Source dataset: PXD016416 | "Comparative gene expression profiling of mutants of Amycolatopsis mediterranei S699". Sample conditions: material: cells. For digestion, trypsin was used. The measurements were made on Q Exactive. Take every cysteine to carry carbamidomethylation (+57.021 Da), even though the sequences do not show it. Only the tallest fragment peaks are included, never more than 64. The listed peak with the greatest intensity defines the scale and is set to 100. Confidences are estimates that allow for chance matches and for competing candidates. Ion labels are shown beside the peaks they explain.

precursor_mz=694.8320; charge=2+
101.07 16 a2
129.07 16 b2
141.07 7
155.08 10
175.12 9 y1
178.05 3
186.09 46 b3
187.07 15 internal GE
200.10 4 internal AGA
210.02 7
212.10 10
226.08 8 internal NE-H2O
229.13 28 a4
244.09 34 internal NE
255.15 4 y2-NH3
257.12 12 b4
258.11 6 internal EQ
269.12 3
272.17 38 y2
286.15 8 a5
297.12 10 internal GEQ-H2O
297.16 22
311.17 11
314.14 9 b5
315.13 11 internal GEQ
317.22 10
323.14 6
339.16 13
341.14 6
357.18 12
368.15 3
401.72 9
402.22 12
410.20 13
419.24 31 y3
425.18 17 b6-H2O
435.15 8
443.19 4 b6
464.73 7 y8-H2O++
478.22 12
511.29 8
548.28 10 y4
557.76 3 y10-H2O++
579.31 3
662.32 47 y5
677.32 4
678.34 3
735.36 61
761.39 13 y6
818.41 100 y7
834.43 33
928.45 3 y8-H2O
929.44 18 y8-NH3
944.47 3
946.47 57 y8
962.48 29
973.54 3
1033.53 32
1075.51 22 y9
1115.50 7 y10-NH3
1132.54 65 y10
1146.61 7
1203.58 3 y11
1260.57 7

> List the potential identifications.
  GAGAGEQGVNEFPR (0.99)

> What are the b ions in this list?
b2, b3, b4, b5 and b6.